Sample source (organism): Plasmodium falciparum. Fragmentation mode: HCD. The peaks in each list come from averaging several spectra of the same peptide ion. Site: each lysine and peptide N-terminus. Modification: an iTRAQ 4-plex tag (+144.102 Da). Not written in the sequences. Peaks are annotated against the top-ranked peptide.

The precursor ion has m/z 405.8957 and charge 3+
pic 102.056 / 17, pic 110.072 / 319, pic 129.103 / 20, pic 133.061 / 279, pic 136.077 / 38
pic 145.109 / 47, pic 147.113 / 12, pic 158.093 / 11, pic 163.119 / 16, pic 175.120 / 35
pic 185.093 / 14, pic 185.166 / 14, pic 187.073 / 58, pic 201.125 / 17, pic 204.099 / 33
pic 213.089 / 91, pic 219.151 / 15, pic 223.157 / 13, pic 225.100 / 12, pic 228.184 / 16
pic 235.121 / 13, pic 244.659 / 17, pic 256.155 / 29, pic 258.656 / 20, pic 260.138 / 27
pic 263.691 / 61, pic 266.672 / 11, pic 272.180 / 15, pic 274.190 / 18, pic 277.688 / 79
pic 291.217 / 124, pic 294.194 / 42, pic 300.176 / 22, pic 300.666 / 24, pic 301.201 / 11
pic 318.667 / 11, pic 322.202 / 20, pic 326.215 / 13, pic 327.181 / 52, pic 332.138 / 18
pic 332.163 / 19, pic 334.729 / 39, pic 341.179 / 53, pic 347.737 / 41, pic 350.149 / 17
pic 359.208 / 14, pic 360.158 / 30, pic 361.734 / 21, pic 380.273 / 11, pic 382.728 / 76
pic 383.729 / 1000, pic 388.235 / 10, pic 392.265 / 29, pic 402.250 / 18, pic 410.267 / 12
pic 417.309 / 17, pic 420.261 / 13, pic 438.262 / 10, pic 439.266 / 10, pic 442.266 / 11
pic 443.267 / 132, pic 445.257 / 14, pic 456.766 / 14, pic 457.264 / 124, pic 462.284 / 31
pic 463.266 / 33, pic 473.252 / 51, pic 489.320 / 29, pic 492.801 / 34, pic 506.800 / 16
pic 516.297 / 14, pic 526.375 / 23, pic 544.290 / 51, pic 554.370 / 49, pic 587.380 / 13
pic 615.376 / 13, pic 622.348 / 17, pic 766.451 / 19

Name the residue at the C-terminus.
N = asparagine.

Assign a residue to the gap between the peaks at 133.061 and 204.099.
Gap: 71.038 | Match: alanine (A) | Residue mass: 71.037

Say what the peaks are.
383.729 b4++, 110.072 immonium H, 133.061 y1, 457.264 b5++, 213.089 int. PD, 277.688 b2++, 187.073 y2-NH3, 554.370 b2, 145.109 intact tag, 204.099 y2, 360.158 int. PDF, 526.375 a2, 766.451 b4, 417.309 b1, 350.149 int. HPD, 506.800 b6++, 185.093 int. PD-CO, 326.215 b3++, 235.121 int. HP

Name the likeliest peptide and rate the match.
1. KHPDFVAN (99%)

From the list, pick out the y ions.
y1 and y2.

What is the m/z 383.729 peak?
The m/z 383.729 peak is b4++, meaning the first 4 residues (KHPD), charge 2+.